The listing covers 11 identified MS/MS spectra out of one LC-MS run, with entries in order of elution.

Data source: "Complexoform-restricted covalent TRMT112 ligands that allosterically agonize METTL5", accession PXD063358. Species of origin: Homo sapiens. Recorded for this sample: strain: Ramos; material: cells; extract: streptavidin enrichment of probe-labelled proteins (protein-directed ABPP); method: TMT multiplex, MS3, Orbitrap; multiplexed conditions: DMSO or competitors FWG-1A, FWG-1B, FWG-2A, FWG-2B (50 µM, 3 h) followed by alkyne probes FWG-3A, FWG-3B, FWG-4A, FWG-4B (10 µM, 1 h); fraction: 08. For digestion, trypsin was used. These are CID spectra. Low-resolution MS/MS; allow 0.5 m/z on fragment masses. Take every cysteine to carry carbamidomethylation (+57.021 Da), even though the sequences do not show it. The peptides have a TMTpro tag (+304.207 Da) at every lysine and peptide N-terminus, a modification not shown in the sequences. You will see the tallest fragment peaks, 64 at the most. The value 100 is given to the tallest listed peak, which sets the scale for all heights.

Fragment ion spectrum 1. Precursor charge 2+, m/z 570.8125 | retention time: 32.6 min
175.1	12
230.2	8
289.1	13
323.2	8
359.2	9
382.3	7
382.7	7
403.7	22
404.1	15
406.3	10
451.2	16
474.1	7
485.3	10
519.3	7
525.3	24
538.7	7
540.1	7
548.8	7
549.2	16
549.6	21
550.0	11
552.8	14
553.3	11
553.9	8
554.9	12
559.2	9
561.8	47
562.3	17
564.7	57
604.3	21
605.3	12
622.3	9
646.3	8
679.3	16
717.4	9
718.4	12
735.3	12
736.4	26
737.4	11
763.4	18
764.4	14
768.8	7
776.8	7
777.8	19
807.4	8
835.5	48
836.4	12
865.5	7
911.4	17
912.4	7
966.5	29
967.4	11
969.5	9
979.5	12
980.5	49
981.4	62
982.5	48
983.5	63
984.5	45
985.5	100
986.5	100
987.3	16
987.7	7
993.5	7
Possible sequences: {"TLCGVMR": "99%"}
Precursor error: -1.0 ppm
Bonds covered: 6 of 6
Protein: Spermatid perinuclear RNA-binding protein (STRBP, Q96SI9)
Precursor neutral mass: 1139.610 Da
Order taken from the database: none
Identified fragments: 835.5 = b5, 561.8 = p-H2O²⁺, 966.5 = b6, 736.4 = b4, 679.3 = b3, 289.1 = y2-NH3, 836.4 = b5 13C, 175.1 = y1, 735.3 = y6, 718.4 = b4-H2O or y6-NH3, 737.4 = b4 13C, 967.4 = b6 13C, 406.3 = b1, 622.3 = y5, 807.4 = a5, 519.3 = b2

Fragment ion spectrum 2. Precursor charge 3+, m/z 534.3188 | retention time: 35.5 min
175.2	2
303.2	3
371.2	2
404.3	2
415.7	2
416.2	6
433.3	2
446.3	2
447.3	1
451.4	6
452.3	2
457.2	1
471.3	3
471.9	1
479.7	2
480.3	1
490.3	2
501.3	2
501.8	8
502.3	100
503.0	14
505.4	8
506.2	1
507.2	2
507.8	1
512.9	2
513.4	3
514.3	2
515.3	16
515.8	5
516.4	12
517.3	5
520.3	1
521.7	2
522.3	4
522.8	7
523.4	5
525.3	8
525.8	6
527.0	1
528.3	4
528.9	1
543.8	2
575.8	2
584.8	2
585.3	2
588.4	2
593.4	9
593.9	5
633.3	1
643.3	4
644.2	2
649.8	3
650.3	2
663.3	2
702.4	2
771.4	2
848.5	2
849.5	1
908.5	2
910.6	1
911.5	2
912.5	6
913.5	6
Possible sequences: {"VIANQQQVLQR": "90%"}
Precursor error: -2.2 ppm
Bonds covered: 6 of 10
Protein: Prostate tumor-overexpressed gene 1 protein (PTOV1, Q86YD1)
Precursor neutral mass: 1599.935 Da
Order taken from the database: V1-A3, N4-Q5, Q10-R11
Identified fragments: 515.3 = y4, 593.4 = b8²⁺, 416.2 = y3, 643.3 = y5, 303.2 = y2, 649.8 = b9²⁺, 588.4 = b3, 415.7 = b5²⁺, 644.2 = y5 13C

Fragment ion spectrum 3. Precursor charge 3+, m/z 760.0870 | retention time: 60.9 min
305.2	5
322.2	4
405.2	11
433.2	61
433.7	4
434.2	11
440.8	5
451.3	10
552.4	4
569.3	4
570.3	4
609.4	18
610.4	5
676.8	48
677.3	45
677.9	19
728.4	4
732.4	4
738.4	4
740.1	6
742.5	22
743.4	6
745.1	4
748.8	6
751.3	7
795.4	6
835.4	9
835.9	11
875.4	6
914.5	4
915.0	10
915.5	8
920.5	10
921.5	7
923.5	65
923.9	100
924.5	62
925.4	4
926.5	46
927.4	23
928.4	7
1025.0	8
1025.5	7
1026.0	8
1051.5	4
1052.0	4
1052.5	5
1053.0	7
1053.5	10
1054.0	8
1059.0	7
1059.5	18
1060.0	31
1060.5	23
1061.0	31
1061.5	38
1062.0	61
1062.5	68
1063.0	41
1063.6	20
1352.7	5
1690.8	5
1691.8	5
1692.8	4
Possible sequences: {"QPPPRPFLDMGEGTK": "99%"}
Precursor error: -2.0 ppm
Bonds covered: 8 of 14
Protein: B-cell antigen receptor complex-associated protein alpha chain (CD79A, P11912)
Precursor neutral mass: 2277.239 Da
Order taken from the database: P2-R5, P6-D9
Identified fragments: 923.9 = y14²⁺, 433.2 = b1, 676.8 = b9²⁺, 926.5 = y6, 927.4 = y6 13C, 742.5 = b10²⁺, 609.4 = y3, 405.2 = a1, 835.9 = b12²⁺, 451.3 = y1, 795.4 = y5, 1352.7 = b9, 440.8 = b5²⁺, 305.2 = y3²⁺, 738.4 = y4, 552.4 = y2

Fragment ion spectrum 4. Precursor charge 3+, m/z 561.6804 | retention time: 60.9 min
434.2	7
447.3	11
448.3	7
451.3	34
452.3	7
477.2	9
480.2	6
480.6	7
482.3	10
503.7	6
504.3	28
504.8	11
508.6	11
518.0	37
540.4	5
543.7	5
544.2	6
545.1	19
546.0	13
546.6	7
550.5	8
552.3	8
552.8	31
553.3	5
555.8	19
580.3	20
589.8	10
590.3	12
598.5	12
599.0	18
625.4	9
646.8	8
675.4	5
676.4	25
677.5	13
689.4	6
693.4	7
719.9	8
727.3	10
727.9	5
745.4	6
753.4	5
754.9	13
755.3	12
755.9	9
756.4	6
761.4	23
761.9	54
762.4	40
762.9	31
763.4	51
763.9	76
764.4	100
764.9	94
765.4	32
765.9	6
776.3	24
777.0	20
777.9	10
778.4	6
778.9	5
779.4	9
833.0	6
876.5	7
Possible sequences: {"ELESIISKR": "90%"}
Precursor error: -1.8 ppm
Bonds covered: 5 of 8
Protein: ADP-ribosyl cyclase/cyclic ADP-ribose hydrolase 1 (CD38, P28907)
Precursor neutral mass: 1682.019 Da
Order taken from the database: L2-E3, I6-K8
Identified fragments: 763.4 = b4, 504.3 = y6²⁺, 676.4 = b3, 555.8 = p-H2O³⁺, 677.5 = b3 13C, 754.9 = b8²⁺, 625.4 = y8²⁺, 434.2 = b1, 876.5 = b5

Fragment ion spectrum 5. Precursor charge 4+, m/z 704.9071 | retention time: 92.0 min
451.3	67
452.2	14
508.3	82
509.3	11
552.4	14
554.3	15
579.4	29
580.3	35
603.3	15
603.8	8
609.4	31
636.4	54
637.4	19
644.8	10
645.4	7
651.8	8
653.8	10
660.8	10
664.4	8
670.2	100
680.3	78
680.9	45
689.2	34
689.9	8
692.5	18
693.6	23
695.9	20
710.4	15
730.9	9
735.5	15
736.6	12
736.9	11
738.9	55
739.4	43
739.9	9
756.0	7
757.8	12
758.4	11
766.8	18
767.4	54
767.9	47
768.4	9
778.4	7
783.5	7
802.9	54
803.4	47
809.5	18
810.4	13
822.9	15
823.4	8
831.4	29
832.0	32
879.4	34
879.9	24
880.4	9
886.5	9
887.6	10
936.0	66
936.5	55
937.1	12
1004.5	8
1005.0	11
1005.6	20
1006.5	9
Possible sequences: {"SGLQVEDLDRLNIIHVTGTK": "90%"}
Precursor error: -2.1 ppm
Bonds covered: 9 of 19
Protein: Folylpolyglutamate synthase, mitochondrial (FPGS, Q05932)
Precursor neutral mass: 2815.599 Da
Order taken from the database: S1-D9, R10-N12
Identified fragments: 670.2 = b15³⁺, 451.3 = y1, 936.0 = b14²⁺, 879.4 = b13²⁺, 609.4 = y3, 809.5 = y5, 822.9 = b12²⁺, 710.4 = y4, 552.4 = y2, 452.2 = y1 13C, 1004.5 = b15²⁺, 778.4 = y11²⁺, 756.0 = b18³⁺

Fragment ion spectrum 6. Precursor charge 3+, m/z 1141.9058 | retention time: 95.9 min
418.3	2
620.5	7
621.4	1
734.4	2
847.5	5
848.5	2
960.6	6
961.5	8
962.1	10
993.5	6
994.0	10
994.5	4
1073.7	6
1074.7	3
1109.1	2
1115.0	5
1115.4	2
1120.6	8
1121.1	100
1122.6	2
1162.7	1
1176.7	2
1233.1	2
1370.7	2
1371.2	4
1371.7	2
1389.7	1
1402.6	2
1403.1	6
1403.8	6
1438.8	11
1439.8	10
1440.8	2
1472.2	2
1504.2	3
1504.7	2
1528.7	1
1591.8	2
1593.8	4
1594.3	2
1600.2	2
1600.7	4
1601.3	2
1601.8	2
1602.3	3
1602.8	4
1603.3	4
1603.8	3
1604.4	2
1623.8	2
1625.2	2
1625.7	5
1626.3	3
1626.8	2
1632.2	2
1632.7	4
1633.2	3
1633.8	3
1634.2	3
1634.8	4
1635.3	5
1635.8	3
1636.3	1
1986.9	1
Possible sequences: {"LSDGGLLLSYDGSSYTTYM[+15.9949]KEEVDR": "90%"}
Precursor error: -2.7 ppm
Bonds covered: 7 of 24
Protein: Acetyl-CoA carboxylase 1 (ACACA, Q13085)
Precursor neutral mass: 3422.696 Da
Order taken from the database: S2-D3, S9-D11, G12-R25
Identified fragments: 1438.8 = b11, 1439.8 = b11 13C, 620.5 = b3, 1073.7 = b8, 993.5 = y14²⁺, 960.6 = b7, 847.5 = b6, 1074.7 = b8 13C, 848.5 = b6 13C, 1371.7 = y8-H2O, 734.4 = b5, 418.3 = b1, 621.4 = b3 13C

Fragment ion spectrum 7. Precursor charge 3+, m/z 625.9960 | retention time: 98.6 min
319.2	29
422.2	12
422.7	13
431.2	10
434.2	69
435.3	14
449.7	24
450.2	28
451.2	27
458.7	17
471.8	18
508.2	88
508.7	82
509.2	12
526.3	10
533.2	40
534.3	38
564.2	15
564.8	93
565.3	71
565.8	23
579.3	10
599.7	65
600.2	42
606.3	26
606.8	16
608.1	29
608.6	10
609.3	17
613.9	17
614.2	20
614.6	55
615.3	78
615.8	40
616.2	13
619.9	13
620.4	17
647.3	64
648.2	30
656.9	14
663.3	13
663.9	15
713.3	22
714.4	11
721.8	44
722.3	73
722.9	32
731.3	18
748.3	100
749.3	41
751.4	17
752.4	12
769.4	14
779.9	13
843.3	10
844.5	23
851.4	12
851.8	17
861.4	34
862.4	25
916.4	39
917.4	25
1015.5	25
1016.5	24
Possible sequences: {"ETFSFVLTNVDGSR": "99%"}
Precursor error: -2.0 ppm
Bonds covered: 8 of 13
Protein: DENN domain-containing protein 2D (DENND2D, Q9H6A0)
Precursor neutral mass: 1874.966 Da
Order taken from the database: E1-S4, V10-D11, G12-S13
Identified fragments: 748.3 = y7, 564.8 = b7²⁺, 615.3 = b8²⁺, 434.2 = y4 or b1, 647.3 = y6, 721.8 = y13²⁺ or b10²⁺, 749.3 = y7 13C, 533.2 = y5, 916.4 = b5, 861.4 = y8, 648.2 = y6 13C, 319.2 = y3, 606.3 = b8-H2O²⁺, 917.4 = b5 13C, 1015.5 = b6, 731.3 = y7-NH3, 769.4 = b4, 779.9 = b11²⁺, 851.4 = b13²⁺, 431.2 = y8²⁺

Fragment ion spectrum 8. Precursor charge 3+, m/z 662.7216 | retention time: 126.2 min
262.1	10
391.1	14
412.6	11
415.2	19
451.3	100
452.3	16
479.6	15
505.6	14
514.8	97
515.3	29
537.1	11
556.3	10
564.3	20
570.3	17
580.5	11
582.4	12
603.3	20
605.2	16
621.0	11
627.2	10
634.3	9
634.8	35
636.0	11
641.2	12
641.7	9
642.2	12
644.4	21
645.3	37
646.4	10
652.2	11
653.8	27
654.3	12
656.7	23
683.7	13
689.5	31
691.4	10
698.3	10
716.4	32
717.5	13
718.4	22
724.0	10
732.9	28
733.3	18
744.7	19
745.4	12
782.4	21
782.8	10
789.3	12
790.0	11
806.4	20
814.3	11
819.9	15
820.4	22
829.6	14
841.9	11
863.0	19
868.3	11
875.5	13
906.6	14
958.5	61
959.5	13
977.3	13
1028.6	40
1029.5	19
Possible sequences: {"LNALLEPGGVLTISER": "90%"}
Precursor error: -2.6 ppm
Bonds covered: 9 of 15
Protein: Midasin (MDN1, Q9NU22)
Precursor neutral mass: 1985.143 Da
Order taken from the database: L1-A3, P7-V10, T12-I13
Identified fragments: 514.8 = y10²⁺, 958.5 = b6, 1028.6 = y10, 634.8 = b10²⁺, 716.4 = b4, 718.4 = y6, 603.3 = b3, 1029.5 = y10 13C, 605.2 = y5, 391.1 = y3, 829.6 = b5, 906.6 = b15²⁺, 959.5 = b6 13C, 717.5 = b4 13C, 841.9 = b14²⁺, 691.4 = b11²⁺

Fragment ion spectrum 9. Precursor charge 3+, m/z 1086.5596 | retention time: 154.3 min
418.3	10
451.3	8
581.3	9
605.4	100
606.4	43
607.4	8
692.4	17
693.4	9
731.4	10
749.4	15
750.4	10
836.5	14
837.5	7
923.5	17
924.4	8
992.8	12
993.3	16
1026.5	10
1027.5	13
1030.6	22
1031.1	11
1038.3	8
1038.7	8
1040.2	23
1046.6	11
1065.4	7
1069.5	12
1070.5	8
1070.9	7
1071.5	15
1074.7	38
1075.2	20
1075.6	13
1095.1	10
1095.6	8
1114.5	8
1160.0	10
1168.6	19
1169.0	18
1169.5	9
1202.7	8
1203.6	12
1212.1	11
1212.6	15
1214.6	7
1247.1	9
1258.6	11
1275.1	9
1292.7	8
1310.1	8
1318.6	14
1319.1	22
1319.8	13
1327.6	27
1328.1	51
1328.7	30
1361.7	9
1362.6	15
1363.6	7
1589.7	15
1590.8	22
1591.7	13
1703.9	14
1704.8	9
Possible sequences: {"LYTTDQSTFDILQDLEFSSGSPGK": "99%"}
Precursor error: -2.0 ppm
Bonds covered: 12 of 23
Protein: Glucocorticoid receptor (NR3C1, P04150)
Precursor neutral mass: 3256.657 Da
Order taken from the database: T3-Q6, S7-T8, D10-I11, L12-F17, P22-G23
Identified fragments: 605.4 = y3, 606.4 = y3 13C, 1327.6 = b21²⁺, 1168.6 = b17²⁺, 923.5 = y7, 692.4 = y4, 1589.7 = b11, 749.4 = y5, 836.5 = y6, 1212.1 = b18²⁺, 1026.5 = b6, 731.4 = y5-H2O, 418.3 = b1, 1361.7 = b9, 581.3 = b2, 693.4 = y4 13C, 1095.6 = b7-H2O, 451.3 = y1, 1202.7 = b18-H2O²⁺, 924.4 = y7 13C, 1214.6 = b8, 837.5 = y6 13C

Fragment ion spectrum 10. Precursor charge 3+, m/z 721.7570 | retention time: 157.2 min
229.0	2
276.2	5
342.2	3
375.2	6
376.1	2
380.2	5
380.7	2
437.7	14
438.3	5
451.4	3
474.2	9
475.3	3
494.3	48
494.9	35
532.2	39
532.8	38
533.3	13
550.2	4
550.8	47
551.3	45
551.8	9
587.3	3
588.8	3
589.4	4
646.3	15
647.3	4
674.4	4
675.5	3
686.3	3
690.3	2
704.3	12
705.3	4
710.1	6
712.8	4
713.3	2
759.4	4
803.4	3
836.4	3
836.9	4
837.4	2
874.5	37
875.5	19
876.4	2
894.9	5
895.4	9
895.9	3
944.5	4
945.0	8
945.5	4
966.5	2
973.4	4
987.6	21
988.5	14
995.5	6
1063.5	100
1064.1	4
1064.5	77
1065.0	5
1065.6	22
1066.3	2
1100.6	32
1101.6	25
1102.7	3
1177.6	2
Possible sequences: {"EVILDLIPYESIVVTR": "99%"}
Precursor error: -1.5 ppm
Bonds covered: 11 of 15
Protein: Sulfhydryl oxidase 2 (QSOX2, Q6ZRP7)
Precursor neutral mass: 2162.249 Da
Order taken from the database: E1-I3, L4-D5, T15-R16
Identified fragments: 1063.5 = y9, 494.3 = b6²⁺, 550.8 = b7²⁺, 532.2 = y9²⁺, 874.5 = b5, 1100.6 = b7, 1101.6 = b7 13C, 987.6 = b6, 875.5 = b5 13C, 646.3 = b3, 988.5 = b6 13C, 437.7 = b5²⁺, 895.4 = b13²⁺, 474.2 = y4, 945.0 = b14²⁺, 375.2 = y3, 276.2 = y2, 647.3 = b3 13C, 674.4 = y6, 836.4 = b12-H2O²⁺, 803.4 = y7, 587.3 = y5, 588.8 = y10²⁺, 475.3 = y4 13C, 376.1 = y3 13C, 966.5 = y8

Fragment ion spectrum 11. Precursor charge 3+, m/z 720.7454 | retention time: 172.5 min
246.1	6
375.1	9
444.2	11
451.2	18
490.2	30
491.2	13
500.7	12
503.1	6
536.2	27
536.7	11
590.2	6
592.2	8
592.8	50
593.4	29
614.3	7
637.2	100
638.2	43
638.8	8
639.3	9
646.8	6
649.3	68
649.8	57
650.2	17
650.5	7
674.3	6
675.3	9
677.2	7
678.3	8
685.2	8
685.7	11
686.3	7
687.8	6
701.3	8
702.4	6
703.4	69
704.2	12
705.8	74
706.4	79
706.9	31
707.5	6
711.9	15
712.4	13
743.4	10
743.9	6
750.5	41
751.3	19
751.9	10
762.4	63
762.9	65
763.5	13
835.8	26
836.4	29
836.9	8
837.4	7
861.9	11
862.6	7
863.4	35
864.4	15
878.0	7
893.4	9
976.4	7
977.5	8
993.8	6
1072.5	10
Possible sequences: {"QIEDPLAILILFDEAR": "99%"}
Precursor error: -0.9 ppm
Bonds covered: 10 of 15
Protein: Krev interaction trapped protein 1 (KRIT1, O00522)
Precursor neutral mass: 2159.214 Da
Order taken from the database: Q1-E3, P5-I8
Identified fragments: 637.2 = y5, 706.4 = b10²⁺, 649.3 = b9²⁺, 762.9 = b11²⁺, 592.8 = b8²⁺, 638.2 = y5 13C, 750.5 = y6, 863.4 = y7, 490.2 = y4, 836.4 = b12²⁺, 751.3 = y6 13C, 491.2 = y4 13C, 685.7 = y12²⁺, 743.4 = y13²⁺, 675.3 = b3, 893.4 = b13²⁺, 375.1 = y3, 976.4 = y8, 993.8 = b15²⁺, 246.1 = y2